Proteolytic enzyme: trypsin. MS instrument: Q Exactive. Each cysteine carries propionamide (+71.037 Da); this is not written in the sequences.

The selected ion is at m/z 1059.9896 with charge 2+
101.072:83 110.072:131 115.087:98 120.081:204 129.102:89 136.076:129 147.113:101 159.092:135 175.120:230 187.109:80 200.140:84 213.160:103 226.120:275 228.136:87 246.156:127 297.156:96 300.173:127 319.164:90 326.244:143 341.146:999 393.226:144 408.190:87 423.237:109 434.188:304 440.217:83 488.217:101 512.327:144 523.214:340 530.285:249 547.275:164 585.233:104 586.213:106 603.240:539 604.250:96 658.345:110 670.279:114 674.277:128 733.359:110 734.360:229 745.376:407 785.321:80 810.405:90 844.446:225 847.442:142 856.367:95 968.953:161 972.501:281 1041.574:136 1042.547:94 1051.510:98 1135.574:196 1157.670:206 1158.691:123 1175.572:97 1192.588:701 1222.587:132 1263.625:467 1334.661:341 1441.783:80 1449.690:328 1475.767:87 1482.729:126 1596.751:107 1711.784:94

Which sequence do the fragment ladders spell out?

The 2+ precursor ion, m/z 1059.9896, has neutral mass 2117.965 Da.

y fragments, read from the C-terminus, starting with one water and one proton (19.018):
y1 175.120: +156.102 = R
y2 246.156: +71.036 = A
y3 393.226: +147.070 = F
y4 530.285: +137.059 = H
y5 658.345: +128.060 = Q
y6 745.376: +87.031 = S
y7 844.446: +99.070 = V
y8 972.501: +128.055 = Q
y9 1135.574: +163.073 = Y
y10 1192.588: +57.014 = G
y11 1263.625: +71.037 = A
y12 1334.661: +71.036 = A
y13 1449.690: +115.029 = D
y14 1596.751: +147.061 = F
y15 1711.784: +115.033 = D
How far from the last y ion to MH+? 407.19 = a stretch that the mass alone does not identify

b-ion series, N-terminus onward, starting at 1.007 (a proton):
b? 408.190: +407.183 = a stretch that the mass alone does not identify
b? 523.214: +115.024 = D
b? 670.279: +147.065 = F

Combined: [407.183 Da]DFDAAGYQVSQHFAR. These steps give only the mass of each gap.

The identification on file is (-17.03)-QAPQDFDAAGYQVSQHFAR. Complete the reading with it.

The gap of 407.183 is (-17.03)-QAPQ, calculated 407.180.
The peptide's calculated mass is 2117.956 Da.

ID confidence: high
Fragment ions:
  101.072 immonium Q
  110.072 immonium H
  120.081 immonium F
  136.076 immonium Y
  175.120 y(1)
  187.109 int. VS
  200.140 int. QV-28
  226.120 int. PQ
  228.136 int. QV
  246.156 y(2)
  297.156 int. APQ
  341.146 int. PQD
  393.226 y(3)
  408.190 b(4)
  488.217 int. PQDF
  523.214 b(5)
  530.285 y(4)
  603.240 int. PQDFD
  658.345 y(5)
  670.279 b(6)
  674.277 int. PQDFDA
  745.376 y(6)
  844.446 y(7)
  968.953 y(17)^2
  972.501 y(8)
  1135.574 y(9)
  1175.572 y(10)-17
  1192.588 y(10)
  1263.625 y(11)
  1334.661 y(12)
  1449.690 y(13)
  1596.751 y(14)
  1711.784 y(15)